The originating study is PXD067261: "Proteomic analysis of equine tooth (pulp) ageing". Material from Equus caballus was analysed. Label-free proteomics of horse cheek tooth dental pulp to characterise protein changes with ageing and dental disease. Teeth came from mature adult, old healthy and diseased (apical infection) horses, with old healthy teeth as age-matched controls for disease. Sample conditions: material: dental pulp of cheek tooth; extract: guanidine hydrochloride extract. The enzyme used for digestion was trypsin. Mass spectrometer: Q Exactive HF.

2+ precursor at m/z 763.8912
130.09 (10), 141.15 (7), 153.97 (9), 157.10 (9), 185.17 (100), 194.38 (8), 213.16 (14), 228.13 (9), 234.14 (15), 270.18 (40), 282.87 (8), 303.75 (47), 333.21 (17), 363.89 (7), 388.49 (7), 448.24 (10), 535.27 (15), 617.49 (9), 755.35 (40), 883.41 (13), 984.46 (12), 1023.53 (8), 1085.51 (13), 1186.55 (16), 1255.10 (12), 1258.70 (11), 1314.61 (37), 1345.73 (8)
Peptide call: IVGATTTQGYSDVSK (0.99)
Calculated mass: 1525.7624 Da | Intensity explained: 73% | Backbone bonds with an ion: 11 of 14 | Protein match: Periostin (POSTN, F6Y0G5) | Species: Equus caballus | Observed mass: 1525.768 Da | Stretches of unproven order: I1-V2, G9-Y10, S14-K15
Peak assignments: 130.09 -> y1-NH3 | 157.10 -> VG internal | 185.17 -> a2 | 213.16 -> b2 | 228.13 -> VGA internal | 234.14 -> y2 | 270.18 -> b3 | 333.21 -> y3 | 448.24 -> y4 | 535.27 -> y5 | 755.35 -> y7 | 883.41 -> y8 | 984.46 -> y9 | 1085.51 -> y10 | 1186.55 -> y11 | 1314.61 -> y13